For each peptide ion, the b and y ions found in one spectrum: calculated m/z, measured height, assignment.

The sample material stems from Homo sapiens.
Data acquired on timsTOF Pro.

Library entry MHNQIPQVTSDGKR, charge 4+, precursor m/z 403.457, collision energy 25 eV
303.214 54 y2
360.235 72 y3
383.150 61 b3
445.738 42 y8^2+
475.262 41 y4
494.265 100 y9^2+
562.294 42 y5
663.342 87 y6
762.410 56 y7
890.469 54 y8
987.522 14 y9

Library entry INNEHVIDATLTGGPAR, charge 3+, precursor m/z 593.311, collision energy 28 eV
228.134 34 b2
279.653 39 y6^2+
343.209 58 y3
400.230 71 y4
457.252 32 y5
468.233 55 b8^2+
503.751 84 b9^2+
536.293 58 y11^2+
554.275 57 b10^2+
558.299 95 y6
608.279 13 b5
610.817 30 b11^2+
661.341 41 b12^2+
671.383 66 y7
707.347 34 b6
772.431 36 y8
775.900 51 y15^2+
820.431 28 b7
832.921 100 y16^2+
843.468 44 y9
935.458 19 b8
958.495 33 y10
1006.495 22 b9
1071.579 44 y11
1107.543 20 b10

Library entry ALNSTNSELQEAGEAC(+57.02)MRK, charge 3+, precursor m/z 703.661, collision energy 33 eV
299.171 17 b3
526.237 48 y9^2+
646.808 51 y11^2+
665.322 17 y5
754.845 37 y13^2+
811.867 100 y14^2+
851.386 29 y7
862.391 32 y15^2+
905.907 89 y16^2+
922.423 6 y8
962.928 34 y17^2+
1051.466 10 y9
1179.525 26 y10

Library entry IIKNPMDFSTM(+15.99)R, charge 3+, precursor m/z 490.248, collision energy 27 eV
423.202 48 y3
469.313 36 b4
500.715 52 y8^2+
510.234 24 y4
621.784 100 y10^2+
657.302 46 y5
772.329 32 y6
812.433 32 b7
903.370 66 y7
1114.466 37 y9

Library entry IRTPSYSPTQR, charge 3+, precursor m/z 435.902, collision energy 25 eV
371.240 91 b3
404.225 84 y3
501.278 83 y4
502.264 67 b9^2+
555.325 72 b5
588.310 14 y5
718.388 64 b6
751.373 33 y6
805.420 65 b7
838.405 100 y7
1036.506 93 y9

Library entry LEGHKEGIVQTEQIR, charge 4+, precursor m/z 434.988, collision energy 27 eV
300.155 37 b3
416.262 100 y3
437.214 45 b4
482.267 52 b9^2+
545.304 37 y4
546.296 63 b10^2+
565.309 87 b5
646.352 48 y5
694.352 35 b6
751.373 30 b7
774.410 58 y6

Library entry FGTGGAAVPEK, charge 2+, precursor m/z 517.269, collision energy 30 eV
276.155 18 y2
373.208 100 y3
472.277 32 y4
491.225 26 b6
543.314 51 y5
562.262 30 b7
614.351 18 y6
661.330 40 b8
671.372 38 y7
728.394 43 y8
829.441 24 y9
886.463 44 y10

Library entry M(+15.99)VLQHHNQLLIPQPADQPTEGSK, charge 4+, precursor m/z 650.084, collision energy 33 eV
247.111 42 b2
291.166 36 y3
360.195 60 b3
420.209 87 y4
502.740 65 b8^2+
515.246 54 y10^2+
521.257 33 y5
559.282 100 b9^2+
615.824 77 b10^2+
618.309 36 y6
672.366 73 b11^2+
746.368 46 y7
861.395 41 y8
1029.485 40 y10
1117.557 40 b9
1230.641 28 b10